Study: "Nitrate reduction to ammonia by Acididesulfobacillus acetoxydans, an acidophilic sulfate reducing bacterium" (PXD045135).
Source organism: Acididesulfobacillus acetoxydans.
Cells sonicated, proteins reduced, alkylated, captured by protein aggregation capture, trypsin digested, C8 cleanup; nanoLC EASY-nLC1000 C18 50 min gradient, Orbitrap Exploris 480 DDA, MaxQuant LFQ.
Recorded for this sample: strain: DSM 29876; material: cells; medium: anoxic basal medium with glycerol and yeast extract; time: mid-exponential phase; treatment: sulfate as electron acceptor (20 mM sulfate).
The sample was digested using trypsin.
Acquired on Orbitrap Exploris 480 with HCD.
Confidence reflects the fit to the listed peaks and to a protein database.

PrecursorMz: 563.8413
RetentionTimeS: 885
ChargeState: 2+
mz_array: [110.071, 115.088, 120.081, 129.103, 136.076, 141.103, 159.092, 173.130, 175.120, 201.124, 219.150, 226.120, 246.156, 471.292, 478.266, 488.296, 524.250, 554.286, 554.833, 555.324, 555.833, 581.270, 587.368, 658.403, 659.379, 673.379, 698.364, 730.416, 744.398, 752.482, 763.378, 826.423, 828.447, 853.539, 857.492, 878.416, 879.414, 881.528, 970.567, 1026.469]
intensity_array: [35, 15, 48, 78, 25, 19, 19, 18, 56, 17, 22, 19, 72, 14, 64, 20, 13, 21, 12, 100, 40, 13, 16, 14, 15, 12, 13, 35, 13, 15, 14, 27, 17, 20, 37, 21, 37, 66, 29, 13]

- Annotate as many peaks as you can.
  y(1) +R 175.120
y(2) +A 246.156
y(7) 673.379
y(8) +A 744.398
y(9) +L 857.492
y(10) +L 970.567
b(8) 752.482
b(9) +E 881.528
p-H2O²⁺ 554.833
p-NH3²⁺ 555.324

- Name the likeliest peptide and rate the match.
  * RLLAGGLAEAR (99%)

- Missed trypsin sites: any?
  The peptide has 1, after R1.

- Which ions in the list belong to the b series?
  b8 and b9.